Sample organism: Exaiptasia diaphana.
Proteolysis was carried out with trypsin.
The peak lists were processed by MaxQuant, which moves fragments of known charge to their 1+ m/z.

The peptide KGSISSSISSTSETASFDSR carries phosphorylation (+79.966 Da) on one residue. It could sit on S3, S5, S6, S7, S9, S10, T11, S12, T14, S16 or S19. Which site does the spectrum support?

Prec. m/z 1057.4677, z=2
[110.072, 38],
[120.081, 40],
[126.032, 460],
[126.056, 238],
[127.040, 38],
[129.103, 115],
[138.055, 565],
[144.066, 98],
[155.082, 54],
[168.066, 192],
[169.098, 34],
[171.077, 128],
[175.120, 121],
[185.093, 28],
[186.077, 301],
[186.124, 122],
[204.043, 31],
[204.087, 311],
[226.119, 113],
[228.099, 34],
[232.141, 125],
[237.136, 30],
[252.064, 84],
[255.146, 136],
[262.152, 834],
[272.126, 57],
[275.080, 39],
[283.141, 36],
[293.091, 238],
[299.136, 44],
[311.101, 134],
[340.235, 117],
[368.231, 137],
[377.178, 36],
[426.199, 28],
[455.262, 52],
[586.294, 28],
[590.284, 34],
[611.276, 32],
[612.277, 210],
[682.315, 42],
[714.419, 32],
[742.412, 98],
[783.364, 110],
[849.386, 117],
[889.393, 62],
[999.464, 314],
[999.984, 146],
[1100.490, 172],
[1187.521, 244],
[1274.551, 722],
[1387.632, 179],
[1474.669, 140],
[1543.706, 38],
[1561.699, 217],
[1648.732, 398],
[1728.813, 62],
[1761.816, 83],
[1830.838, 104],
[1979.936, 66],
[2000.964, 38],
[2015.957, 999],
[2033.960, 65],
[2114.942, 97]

S3 carries the modification: KGS[Phospho]ISSSISSTSETASFDSR. S3 accounts for y16 at 1648.732 and y17 at 1761.816, which S5 cannot do. The signal assigned to y15 at 1561.699, y16 at 1648.732 and y17 at 1761.816 is compatible with S3 and not with S6. The fragment evidence, y14 at 1474.669, y15 at 1561.699 and y16 at 1648.732, agrees with S3 but not with S7.

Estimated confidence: high
Identified fragments:
ion	m/z
immonium F	120.081
b2-NH3	169.098
y1	175.120
b2	186.124
b3-H3PO4	255.146
y2	262.152
b4-H3PO4	368.231
y3	377.178
b5-H3PO4	455.262
y5	611.276
y6	682.315
b8-H3PO4	742.412
y7	783.364
y10	1100.490
y11	1187.521
y12	1274.551
y13	1387.632
y14	1474.669
y15	1561.699
y16	1648.732
y17	1761.816
y18-H3PO4	1830.838